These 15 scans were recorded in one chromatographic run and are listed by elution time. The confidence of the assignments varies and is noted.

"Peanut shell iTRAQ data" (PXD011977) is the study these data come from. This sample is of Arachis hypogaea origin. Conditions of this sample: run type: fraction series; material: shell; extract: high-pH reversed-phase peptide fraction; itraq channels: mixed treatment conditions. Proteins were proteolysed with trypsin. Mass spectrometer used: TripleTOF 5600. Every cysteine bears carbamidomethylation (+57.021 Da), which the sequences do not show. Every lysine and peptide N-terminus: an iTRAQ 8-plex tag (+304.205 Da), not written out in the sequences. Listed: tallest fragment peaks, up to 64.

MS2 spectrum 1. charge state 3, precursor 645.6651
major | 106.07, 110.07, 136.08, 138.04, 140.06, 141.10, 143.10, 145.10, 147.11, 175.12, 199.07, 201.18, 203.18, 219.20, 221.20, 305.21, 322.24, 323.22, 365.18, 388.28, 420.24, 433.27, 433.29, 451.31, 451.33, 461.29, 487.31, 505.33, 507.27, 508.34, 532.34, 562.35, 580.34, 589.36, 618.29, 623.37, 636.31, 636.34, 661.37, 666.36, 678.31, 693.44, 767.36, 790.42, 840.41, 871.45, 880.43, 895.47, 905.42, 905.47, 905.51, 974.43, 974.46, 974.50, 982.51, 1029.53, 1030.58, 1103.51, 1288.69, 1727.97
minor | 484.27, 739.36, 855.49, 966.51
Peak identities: y1 +K at 451.31 | y2 +G at 508.34 | y3 +D at 623.37 | y6 +GSQ at 895.47 | y7 +S at 982.51 | b1 +D at 420.24 | b2 +S at 507.27 | b3 +E at 636.31 | b4 +M at 767.36 | b5 +L at 880.43 | a4 at 739.36 | cleaved tag at 305.21
Likeliest peptide: DSEMLASGSQDGK isolated at M+2 (99%)
Neutral mass: 1933.973 Da (M+2 peak)

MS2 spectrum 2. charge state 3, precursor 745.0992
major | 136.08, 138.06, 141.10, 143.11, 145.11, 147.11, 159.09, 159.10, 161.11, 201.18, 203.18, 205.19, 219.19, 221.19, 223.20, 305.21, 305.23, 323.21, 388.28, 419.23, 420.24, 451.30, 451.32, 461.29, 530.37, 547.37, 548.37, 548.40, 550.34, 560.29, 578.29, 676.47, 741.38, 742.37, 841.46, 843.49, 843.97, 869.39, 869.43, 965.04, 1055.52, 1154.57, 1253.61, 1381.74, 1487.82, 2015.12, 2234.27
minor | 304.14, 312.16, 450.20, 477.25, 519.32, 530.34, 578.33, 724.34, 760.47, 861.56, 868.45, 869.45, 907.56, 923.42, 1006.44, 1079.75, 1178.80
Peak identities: y1 +K at 451.32 | y2 +P at 548.37 | y4 +VK at 1079.75 | y5 +V at 1178.80 | y10^2 at 907.56 | b1 +N[+0.9840] at 420.24 | b4 +GTY at 741.38 | b5 +Q at 869.43 | b6 +W at 1055.52 | b7 +V at 1154.57 | b9^2 +VK at 843.49 | b3-H2O at 560.29 | b4-NH3 at 724.34 | internal GTYQ at 450.20 | imm Y at 136.08 | imm W at 159.09
Likeliest peptide: N[+0.9840]GTYQWVVKPK (99%)
Mass error: -12.4 ppm | Taxon: Arachis hypogaea | Neutral mass: 2232.276 Da

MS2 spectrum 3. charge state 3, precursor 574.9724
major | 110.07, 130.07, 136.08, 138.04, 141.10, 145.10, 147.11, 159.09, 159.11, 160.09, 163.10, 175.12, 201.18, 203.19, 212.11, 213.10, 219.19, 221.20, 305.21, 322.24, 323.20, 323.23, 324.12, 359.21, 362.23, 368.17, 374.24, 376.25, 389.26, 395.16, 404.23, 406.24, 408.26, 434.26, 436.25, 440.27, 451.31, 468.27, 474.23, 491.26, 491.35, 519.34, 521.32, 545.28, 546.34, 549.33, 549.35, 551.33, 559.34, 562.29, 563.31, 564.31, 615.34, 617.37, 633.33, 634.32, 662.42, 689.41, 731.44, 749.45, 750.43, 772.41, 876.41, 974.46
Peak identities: y1 +R at 175.12 | y4 +AGT at 404.23 | y5 +S at 491.26 | y6 +A at 562.29 | y7 +A at 633.33 | y9 +NE at 876.41 | b1 +M at 436.25 | b2 +L at 549.33 | b3 +L at 662.42 | b4 +S at 749.45 | y5-NH3 at 474.23 | b4-H2O at 731.44 | a1 at 408.26
Likeliest peptide: MLLSPNEAASAGTR isolated at M+1 (99%)
Neutral mass: 1721.895 Da (M+1 peak)

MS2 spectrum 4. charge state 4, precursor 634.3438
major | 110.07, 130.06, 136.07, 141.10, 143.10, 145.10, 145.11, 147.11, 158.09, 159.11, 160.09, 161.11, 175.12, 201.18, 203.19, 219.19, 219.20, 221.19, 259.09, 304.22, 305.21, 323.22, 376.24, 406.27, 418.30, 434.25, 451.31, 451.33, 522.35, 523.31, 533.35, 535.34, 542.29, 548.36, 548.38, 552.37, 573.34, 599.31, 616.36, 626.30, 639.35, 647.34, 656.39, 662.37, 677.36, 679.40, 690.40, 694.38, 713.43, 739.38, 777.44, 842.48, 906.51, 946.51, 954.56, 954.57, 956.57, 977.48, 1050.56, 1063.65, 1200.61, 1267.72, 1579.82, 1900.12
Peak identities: nothing assigned
Likeliest peptide: no confident match
Neutral mass: 2533.346 Da

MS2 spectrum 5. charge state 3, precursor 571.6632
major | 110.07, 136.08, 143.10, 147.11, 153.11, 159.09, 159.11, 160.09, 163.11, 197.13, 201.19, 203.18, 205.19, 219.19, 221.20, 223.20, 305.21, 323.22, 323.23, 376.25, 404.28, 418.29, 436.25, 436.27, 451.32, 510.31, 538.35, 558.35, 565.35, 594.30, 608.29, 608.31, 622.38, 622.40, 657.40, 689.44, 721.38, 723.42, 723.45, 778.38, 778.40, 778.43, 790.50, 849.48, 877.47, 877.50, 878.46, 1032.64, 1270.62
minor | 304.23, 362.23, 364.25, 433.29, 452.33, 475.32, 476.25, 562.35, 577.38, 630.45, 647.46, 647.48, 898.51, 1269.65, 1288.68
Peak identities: y1 +K at 451.32 | y2 +N at 565.35 | y3 +G at 622.38 | y4 +T at 723.42 | b1 +M at 436.25 | b3 +GN[+0.9840] at 608.31 | b4 +I at 721.38 | b5 +G at 778.40 | b6 +V at 877.47 | a6 at 849.48 | cleaved tag at 305.21
Likeliest peptide: MGN[+0.9840]IGVITGNK (98%)
Mass error: -4.3 ppm | Neutral mass: 1711.968 Da

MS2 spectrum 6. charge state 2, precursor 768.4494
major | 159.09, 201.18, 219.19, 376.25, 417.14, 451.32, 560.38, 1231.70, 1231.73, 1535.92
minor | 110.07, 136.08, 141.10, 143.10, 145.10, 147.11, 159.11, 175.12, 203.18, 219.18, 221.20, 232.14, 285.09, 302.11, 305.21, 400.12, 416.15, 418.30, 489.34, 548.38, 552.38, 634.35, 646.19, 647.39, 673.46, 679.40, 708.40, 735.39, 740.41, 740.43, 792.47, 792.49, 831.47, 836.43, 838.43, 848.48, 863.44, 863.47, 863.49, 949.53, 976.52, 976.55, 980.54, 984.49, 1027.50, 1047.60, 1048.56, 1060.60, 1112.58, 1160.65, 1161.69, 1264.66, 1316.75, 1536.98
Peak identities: y1 +R at 175.12 | y2 +G at 232.14 | y9 at 863.47 | y10 +L at 976.55 | y11 +A at 1047.60 | b1 +A at 376.25 | b2 +L at 489.34 | b3 +A at 560.38 | b4 +L at 673.46 | parent at 1535.92 | cleaved tag at 305.21
Likeliest peptide: ALALGASGVFIGR (70%); alternatively something else (30%)
Neutral mass: 1534.884 Da

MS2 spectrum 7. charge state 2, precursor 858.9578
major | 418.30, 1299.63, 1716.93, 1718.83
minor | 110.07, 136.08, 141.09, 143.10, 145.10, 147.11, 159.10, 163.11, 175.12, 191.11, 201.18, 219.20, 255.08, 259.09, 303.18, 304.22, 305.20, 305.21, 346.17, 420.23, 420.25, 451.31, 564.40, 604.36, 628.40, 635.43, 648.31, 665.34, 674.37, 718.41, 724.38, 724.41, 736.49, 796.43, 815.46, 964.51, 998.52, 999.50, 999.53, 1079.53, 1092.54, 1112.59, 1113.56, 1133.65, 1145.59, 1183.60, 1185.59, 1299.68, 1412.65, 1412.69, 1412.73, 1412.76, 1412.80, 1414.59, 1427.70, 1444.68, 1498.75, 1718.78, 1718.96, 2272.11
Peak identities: y1 +R at 175.12 | y9 at 999.50 | y10 +N at 1113.56 | y11 +W at 1299.63 | b1 +I at 418.30 | b3 +WN at 718.41 | b4 +P at 815.46 | parent at 1716.93 | cleaved tag at 305.21
Likeliest peptide: IWNPVEVAEQ[+0.9840]AR (40%); alternatively WNICQRHSRR (20%); alternatively something else (40%)
Neutral mass: 1715.901 Da

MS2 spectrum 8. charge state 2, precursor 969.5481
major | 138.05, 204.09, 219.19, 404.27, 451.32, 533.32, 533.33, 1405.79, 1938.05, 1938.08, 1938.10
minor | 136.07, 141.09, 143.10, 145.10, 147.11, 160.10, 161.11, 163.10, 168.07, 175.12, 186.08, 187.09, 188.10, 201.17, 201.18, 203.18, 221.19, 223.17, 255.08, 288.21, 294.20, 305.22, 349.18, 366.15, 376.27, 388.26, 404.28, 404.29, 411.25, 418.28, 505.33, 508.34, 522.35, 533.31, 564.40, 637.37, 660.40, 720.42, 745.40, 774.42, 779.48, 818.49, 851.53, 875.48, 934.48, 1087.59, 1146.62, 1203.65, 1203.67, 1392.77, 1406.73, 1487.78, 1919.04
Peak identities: y1 +K at 451.32 | y2 +L at 564.40 | y4 +TW at 851.53 | y9 at 1405.79 | b1 +V at 404.28 | b2 +E at 533.33 | b4 +PD at 745.40 | b7 +QLT at 1087.59 | b10 +TWL at 1487.78 | a2 at 505.33 | parent at 1938.10
Likeliest peptide: VEPDQLTTWLK (75%); alternatively something else (25%)
Neutral mass: 1937.082 Da

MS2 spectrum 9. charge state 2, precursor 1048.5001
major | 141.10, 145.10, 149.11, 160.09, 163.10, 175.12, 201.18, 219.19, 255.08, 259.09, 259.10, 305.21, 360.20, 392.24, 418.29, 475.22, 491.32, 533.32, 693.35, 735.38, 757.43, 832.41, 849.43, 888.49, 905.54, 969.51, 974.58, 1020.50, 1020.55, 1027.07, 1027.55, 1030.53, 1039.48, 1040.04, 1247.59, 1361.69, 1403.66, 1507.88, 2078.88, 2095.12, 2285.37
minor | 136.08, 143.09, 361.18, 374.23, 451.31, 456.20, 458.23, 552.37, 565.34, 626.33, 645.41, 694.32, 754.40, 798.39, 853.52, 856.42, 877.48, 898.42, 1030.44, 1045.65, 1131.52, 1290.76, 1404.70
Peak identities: y1 +R at 175.12 | y3 +GQ at 360.20 | y4 +N[+0.9840] at 475.22 | y6 +FL at 735.38 | y7 +N at 849.43 | y11 at 1403.66 | b1 +S at 392.24 | b4 +VSD at 693.35 | b5 +Y at 856.42 | b6 +L at 969.51 | b8 +YN[+0.9840] at 1247.59 | parent-H2O^2 at 1039.48 | imm Y at 136.08 | cleaved tag at 305.21
Likeliest peptide: SVSDYLYN[+0.9840]NFLN[+0.9840]GQR (95%)
Mass error: -14.7 ppm | Taxon: Arachis hypogaea | Neutral mass: 2094.986 Da

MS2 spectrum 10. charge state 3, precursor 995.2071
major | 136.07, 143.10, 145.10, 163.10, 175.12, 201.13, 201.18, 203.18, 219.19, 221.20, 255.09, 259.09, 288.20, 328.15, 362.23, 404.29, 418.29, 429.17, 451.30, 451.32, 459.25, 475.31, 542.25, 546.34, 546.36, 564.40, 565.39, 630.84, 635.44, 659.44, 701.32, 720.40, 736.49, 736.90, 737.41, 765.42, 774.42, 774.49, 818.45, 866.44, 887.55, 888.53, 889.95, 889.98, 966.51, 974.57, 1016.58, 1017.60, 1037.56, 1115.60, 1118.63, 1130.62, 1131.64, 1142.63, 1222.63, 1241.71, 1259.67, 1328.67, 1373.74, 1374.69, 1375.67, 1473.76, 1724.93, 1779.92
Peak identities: y1 +K at 451.32 | y2 +I at 564.40 | y3 +A at 635.44 | y4 +T at 736.49 | y8 at 1142.63 | y9 +V at 1241.71 | b1 +G at 362.23 | b2 +I at 475.31 | b3 +A at 546.36 | b4 +L at 659.44 | b6 +N[+0.9840]L at 887.55 | b7 +E at 1016.58 | b8 +N at 1130.62 | b9 +E at 1259.67 | b10 +N[+0.9840] at 1374.69 | b11 +V at 1473.76 | b14-H2O at 1724.93
Likeliest peptide: GIALN[+0.9840]LENEN[+0.9840]VGIVVFGSDTAIK (60%); alternatively GIALN[+0.9840]LENENVGIVVFGSDTAIK isolated at M+1 (30%)
Neutral mass: 2982.599 Da

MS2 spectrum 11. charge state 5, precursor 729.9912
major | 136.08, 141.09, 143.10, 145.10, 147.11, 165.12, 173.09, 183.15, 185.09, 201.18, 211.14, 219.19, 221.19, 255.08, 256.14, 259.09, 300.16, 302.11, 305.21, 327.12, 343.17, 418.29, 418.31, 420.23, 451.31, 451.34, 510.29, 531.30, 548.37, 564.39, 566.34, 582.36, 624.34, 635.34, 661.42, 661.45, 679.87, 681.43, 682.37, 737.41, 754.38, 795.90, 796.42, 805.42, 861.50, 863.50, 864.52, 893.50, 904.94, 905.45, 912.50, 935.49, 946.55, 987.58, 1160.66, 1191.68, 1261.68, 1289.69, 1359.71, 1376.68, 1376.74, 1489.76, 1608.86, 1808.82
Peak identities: y1 +K at 451.31 | y2 +L at 564.39 | y3 +P at 661.45 | y6 +PND at 987.58 | b1 +L at 418.29 | b7^2 at 531.30 | b8 +V at 1160.66 | b9 +E at 1289.69 | b10 +S at 1376.74 | b11^2 +M at 754.38 | b14^2 +TAE at 904.94 | b10-NH3 at 1359.71 | b10-H2O^2 at 679.87 | b11-H2O at 1489.76 | b12-H2O^2 at 795.90 | a3 at 661.42 | internal PLIAD at 510.29
Likeliest peptide: LRDEGVSVESMTAELPLIADINPNDPLK isolated at M+1 (80%); alternatively LRDEGVSVESMTAELPLIADIN[+0.9840]PNDPLK (10%)
Neutral mass: 3644.920 Da (M+1 peak)

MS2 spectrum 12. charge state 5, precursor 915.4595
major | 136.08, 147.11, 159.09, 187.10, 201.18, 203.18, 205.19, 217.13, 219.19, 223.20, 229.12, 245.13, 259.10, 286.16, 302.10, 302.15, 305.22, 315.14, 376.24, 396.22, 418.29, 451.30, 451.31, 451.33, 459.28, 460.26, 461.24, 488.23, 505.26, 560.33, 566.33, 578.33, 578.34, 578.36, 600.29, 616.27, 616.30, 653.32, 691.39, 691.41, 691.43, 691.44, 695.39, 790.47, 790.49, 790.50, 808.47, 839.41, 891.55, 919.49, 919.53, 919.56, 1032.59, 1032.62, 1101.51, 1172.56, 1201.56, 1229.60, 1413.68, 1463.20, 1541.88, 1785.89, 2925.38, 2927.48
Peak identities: y1 +K at 451.31 | y2 +D at 566.33 | y3 +E at 695.39 | y4 +L at 808.47 | y7 +WDK at 1541.88 | y14^2 at 1172.56 | y20 at 2925.38 | y20^2 at 1463.20 | b1 +A at 376.24 | b3 +TT at 578.34 | b4 +L at 691.43 | b5 +V at 790.50 | b6 +E at 919.53 | b7 +L at 1032.62 | y4-H2O at 790.47 | y4-NH3^2 at 396.22 | b2-H2O at 459.28 | b3-H2O at 560.33 | internal PFG at 302.15 | internal PFGW at 488.23 | imm W at 159.09
Likeliest peptide: ATTLVELPFGWQPGIQEGAADWDEDWDKLEDK isolated at M+1 (75%); alternatively ATTLVELPFGWQ[+0.9840]PGIQEGAADWDEDWDKLEDK (15%); alternatively something else (10%)
Neutral mass: 4572.261 Da (M+1 peak)

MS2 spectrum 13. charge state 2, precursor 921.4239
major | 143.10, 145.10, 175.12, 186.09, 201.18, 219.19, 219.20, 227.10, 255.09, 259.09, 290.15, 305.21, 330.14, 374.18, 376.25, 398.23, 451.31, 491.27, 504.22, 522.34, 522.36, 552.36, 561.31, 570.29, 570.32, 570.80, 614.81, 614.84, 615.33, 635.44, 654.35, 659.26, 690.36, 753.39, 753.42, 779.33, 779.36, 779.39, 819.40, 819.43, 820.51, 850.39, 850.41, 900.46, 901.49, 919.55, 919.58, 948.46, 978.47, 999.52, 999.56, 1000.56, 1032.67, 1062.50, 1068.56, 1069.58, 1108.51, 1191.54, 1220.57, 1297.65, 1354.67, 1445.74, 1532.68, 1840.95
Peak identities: b1 +A at 376.25 | b4 +GQE at 690.36 | b5 +E at 819.40 | b6 +E at 948.46 | b7 +N at 1062.50 | b8 +E at 1191.54 | cleaved tag at 305.21
Likeliest peptide: AGQEEENEGGNIFSG (50%); alternatively something else (50%)
Neutral mass: 1840.833 Da

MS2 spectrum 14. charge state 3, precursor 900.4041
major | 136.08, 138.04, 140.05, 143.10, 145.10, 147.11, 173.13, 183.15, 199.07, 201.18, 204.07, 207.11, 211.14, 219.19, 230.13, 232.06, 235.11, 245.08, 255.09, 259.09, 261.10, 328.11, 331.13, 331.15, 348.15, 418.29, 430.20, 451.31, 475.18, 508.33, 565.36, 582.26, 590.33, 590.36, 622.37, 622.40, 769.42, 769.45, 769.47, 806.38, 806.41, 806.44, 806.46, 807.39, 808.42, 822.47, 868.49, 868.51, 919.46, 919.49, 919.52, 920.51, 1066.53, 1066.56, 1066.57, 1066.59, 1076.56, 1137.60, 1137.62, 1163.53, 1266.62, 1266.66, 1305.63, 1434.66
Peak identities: b1 +L at 418.29 | b3 +GD at 590.36 | b5 +TD at 806.41 | b6 +L at 919.52 | b7 +F at 1066.57 | b8 +A at 1137.60 | b9 +E at 1266.66 | imm Y at 136.08
Likeliest peptide: LGDTDLFAEIENDFTAYGDEC (35%); alternatively something else (65%)
Neutral mass: 2698.190 Da

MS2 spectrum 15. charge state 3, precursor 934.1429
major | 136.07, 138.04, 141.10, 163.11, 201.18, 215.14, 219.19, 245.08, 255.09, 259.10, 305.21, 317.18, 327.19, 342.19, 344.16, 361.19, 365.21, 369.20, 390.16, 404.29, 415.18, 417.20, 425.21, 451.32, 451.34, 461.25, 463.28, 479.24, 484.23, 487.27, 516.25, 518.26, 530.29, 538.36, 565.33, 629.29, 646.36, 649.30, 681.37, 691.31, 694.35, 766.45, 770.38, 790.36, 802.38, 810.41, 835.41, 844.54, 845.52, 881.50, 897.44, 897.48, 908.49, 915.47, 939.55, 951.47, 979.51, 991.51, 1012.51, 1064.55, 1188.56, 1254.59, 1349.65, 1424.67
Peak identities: y1 +K at 451.32 | cleaved tag at 305.21
Likeliest peptide: FAELSGN[+0.9840]NIFQGDIPPGSAEK (20%); alternatively FAELSGNN[+0.9840]IFQGDIPPGSAEK (20%); alternatively FAELSGNNIFQ[+0.9840]GDIPPGSAEK (5%); alternatively something else (55%)
Neutral mass: 2799.407 Da